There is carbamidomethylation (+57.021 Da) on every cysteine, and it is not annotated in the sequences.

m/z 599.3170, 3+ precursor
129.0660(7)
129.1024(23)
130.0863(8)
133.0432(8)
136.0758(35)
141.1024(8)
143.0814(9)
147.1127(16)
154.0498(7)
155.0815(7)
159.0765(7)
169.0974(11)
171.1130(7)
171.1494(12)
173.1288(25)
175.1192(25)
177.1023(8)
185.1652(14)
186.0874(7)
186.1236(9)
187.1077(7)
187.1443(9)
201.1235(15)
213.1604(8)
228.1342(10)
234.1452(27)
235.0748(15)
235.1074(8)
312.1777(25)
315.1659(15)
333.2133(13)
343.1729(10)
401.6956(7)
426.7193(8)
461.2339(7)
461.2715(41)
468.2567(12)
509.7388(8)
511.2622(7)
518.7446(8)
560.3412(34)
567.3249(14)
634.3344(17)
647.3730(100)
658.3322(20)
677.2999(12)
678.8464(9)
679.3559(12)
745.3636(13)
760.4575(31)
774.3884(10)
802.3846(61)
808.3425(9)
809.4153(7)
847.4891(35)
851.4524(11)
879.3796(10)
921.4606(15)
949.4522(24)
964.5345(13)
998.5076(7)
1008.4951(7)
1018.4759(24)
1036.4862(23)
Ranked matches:
#1 GERPAFSGFSLSVGAVSK - 99%
Theoretical neutral mass: 1794.9264 Da; Precursor error: +1.5 ppm; Bonds covered: 13 of 17; Source protein: VOC family protein (H16_B1645, Q0K0P4); Protein positions: 73-90; Neutral mass: 1794.929 Da; Residues whose order the peaks leave open: G1-R3, P4-A5, G14-A15
Peak labels:
147.11 → y1
234.15 → y2
333.21 → y3
461.27 → y5
560.34 → y6
647.37 → y7
760.46 → y8
847.49 → y9
343.17 → b3
511.26 → b5
658.33 → b6
745.36 → b7
802.38 → b8
401.70 → b8^2
949.45 → b9
1036.49 → b10
518.74 → b10^2
129.10 → y1-H2O
130.09 → y1-NH3
634.33 → y13-H2O^2
1018.48 → b10-H2O
509.74 → b10-H2O^2
159.08 → a2
774.39 → a8
921.46 → a9
1008.50 → a10
129.07 → int GA
141.10 → int PA-CO
169.10 → int PA
171.11 → int AV
173.13 → int SL-CO
187.11 → int SV
201.12 → int SL
228.13 → int VGA
235.11 → int FS
315.17 → int SVGA

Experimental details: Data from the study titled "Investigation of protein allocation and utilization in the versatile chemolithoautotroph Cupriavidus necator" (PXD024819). Sample origin: Cupriavidus necator H16. Sample details: strain: H16 (DSM 428); genome: GCA_000009285.2; material: whole cells; setting: chemostat steady state; medium: minimal medium, ammonium limitation (fructose carbon source); dilution rate: 0.20 per hour. Digestion of the proteins employed trypsin. The fragmentation method was HCD, and the measurements were made on Q Exactive HF.